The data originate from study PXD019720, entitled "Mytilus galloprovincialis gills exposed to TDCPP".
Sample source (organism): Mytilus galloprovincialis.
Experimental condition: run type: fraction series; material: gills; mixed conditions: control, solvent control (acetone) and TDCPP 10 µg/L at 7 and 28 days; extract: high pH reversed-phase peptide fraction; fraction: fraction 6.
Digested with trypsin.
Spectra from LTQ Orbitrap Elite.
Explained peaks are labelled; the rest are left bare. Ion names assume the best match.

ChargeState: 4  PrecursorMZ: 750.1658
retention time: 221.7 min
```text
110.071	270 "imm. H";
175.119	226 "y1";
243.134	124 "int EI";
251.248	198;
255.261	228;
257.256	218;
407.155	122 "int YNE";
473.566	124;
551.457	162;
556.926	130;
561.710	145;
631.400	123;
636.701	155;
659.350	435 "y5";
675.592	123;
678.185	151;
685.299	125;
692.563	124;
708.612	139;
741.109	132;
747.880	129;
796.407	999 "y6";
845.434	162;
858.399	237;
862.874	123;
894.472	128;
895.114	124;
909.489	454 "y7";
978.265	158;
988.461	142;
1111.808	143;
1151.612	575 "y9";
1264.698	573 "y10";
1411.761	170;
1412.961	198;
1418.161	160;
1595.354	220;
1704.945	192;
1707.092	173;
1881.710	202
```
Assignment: (+229.16)-K(+229.16)DQIYNEIDGVIEILHQQIDR, 90%
Modifications: a TMT 6/10/11-plex tag on the N-terminus and a TMT 6/10/11-plex tag on K1; Molecular formula: C127[13C]8H219N33[15N]2O41; Precursor mass error: +0.1 ppm; Bonds covered: 6 of 20; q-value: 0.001; Protein's organism: Mytilus galloprovincialis; Precursor neutral mass: 2996.634 Da; Residues whose order the peaks leave open: K1-V11, E13-I14, Q17-D20